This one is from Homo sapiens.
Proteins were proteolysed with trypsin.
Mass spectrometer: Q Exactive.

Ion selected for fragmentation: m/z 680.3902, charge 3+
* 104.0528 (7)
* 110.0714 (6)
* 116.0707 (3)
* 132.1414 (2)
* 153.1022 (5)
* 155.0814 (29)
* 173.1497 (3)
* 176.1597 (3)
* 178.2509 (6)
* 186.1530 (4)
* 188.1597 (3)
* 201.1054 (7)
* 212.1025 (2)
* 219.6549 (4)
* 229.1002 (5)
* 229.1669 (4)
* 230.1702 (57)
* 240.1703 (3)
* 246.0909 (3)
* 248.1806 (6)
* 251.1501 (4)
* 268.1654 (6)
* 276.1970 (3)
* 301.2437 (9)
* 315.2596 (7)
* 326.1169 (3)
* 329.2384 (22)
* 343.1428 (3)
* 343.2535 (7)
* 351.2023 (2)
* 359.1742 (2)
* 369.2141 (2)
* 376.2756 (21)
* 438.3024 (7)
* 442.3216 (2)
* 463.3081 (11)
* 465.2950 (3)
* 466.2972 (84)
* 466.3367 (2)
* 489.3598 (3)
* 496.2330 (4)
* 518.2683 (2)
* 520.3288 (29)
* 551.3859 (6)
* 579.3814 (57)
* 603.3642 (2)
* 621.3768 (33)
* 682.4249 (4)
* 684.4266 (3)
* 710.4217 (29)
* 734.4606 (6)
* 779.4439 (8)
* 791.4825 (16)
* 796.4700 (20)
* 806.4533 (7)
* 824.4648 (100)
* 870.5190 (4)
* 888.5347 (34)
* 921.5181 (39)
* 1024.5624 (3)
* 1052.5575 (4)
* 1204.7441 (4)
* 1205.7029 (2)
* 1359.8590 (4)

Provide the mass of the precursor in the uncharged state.
2038.149 Da, obtained as 3 × (m/z − 1.00728).

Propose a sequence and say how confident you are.
[+229.1629]-VHLMNPMVPGLTGSK[+229.1629]
Conf.: 99%

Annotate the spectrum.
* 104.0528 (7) [Imm-M]
* 110.0714 (6) [Imm-H]
* 116.0707 (3) [n/a]
* 132.1414 (2) [n/a]
* 153.1022 (5) [n/a]
* 155.0814 (29) [int PG]
* 173.1497 (3) [n/a]
* 176.1597 (3) [n/a]
* 178.2509 (6) [n/a]
* 186.1530 (4) [n/a]
* 188.1597 (3) [n/a]
* 201.1054 (7) [int PM-28]
* 212.1025 (2) [int NP]
* 219.6549 (4) [n/a]
* 229.1002 (5) [int PM]
* 229.1669 (4) [n/a]
* 230.1702 (57) [tag ion]
* 240.1703 (3) [n/a]
* 246.0909 (3) [int MN]
* 248.1806 (6) [n/a]
* 251.1501 (4) [int HL]
* 268.1654 (6) [int PGL]
* 276.1970 (3) [n/a]
* 301.2437 (9) [a1]
* 315.2596 (7) [n/a]
* 326.1169 (3) [n/a]
* 329.2384 (22) [b1]
* 343.1428 (3) [int MNP]
* 343.2535 (7) [n/a]
* 351.2023 (2) [n/a]
* 359.1742 (2) [int LMN]
* 369.2141 (2) [int PGLT]
* 376.2756 (21) [y1]
* 438.3024 (7) [a2]
* 442.3216 (2) [n/a]
* 463.3081 (11) [y2]
* 465.2950 (3) [n/a]
* 466.2972 (84) [b2]
* 466.3367 (2) [n/a]
* 489.3598 (3) [n/a]
* 496.2330 (4) [int HLMN]
* 518.2683 (2) [b7-17^2]
* 520.3288 (29) [y3]
* 551.3859 (6) [a3]
* 579.3814 (57) [b3]
* 603.3642 (2) [y4-18]
* 621.3768 (33) [y4]
* 682.4249 (4) [a4]
* 684.4266 (3) [n/a]
* 710.4217 (29) [b4]
* 734.4606 (6) [y5]
* 779.4439 (8) [n/a]
* 791.4825 (16) [y6]
* 796.4700 (20) [a5]
* 806.4533 (7) [b5-18]
* 824.4648 (100) [b5]
* 870.5190 (4) [y7-18]
* 888.5347 (34) [y7]
* 921.5181 (39) [b6]
* 1024.5624 (3) [a7]
* 1052.5575 (4) [b7]
* 1204.7441 (4) [n/a]
* 1205.7029 (2) [n/a]
* 1359.8590 (4) [n/a]

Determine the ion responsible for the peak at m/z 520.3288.
The peak at m/z 520.3288 is assigned to y3, which represents the last 3 residues (GSK), charge 1+.

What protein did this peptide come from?
Tyrosine--tRNA ligase, cytoplasmic (YARS1, P54577), residues 208 to 222.